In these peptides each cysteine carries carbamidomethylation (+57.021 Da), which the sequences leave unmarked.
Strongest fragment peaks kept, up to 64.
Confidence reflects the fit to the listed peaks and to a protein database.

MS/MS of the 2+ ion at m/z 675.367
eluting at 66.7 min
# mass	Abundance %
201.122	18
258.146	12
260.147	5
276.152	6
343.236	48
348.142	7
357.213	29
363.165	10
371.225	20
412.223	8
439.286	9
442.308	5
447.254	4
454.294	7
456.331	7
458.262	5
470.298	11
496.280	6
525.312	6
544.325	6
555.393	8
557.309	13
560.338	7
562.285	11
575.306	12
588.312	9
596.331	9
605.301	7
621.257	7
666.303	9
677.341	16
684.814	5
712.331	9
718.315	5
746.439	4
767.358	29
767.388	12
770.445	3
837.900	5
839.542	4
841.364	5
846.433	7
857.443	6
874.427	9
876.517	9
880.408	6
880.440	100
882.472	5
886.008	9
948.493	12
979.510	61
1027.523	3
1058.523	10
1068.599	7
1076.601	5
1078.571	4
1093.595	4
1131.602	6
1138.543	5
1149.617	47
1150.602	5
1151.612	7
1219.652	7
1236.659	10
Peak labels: 276.152 -> y2, 666.303 -> y5, 767.358 -> y6, 880.440 -> y7, 979.510 -> y8, 1149.617 -> y10, 575.306 -> y10++, 1236.659 -> y11, 201.122 -> b2, 258.146 -> b3, 371.225 -> b4, 470.298 -> b5, 1131.602 -> y10-H2O, 343.236 -> a4, 357.213 -> internal-SGLV, 363.165 -> internal-TFN
Ranked matches: {"ISGLVITFNEEK": "secure, 99%"}
Theoretical neutral mass: 1348.7238 Da
Share of listed intensity explained: 56%
Cleavages seen: 8 of 11
Measured neutral mass: 1348.719 Da

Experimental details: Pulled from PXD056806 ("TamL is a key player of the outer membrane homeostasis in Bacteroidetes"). The sample was taken from Flavobacterium johnsoniae. Recorded for this sample: medium: CYE medium. Digestion: trypsin. The mass spectrometer used for acquisition was timsTOF Pro.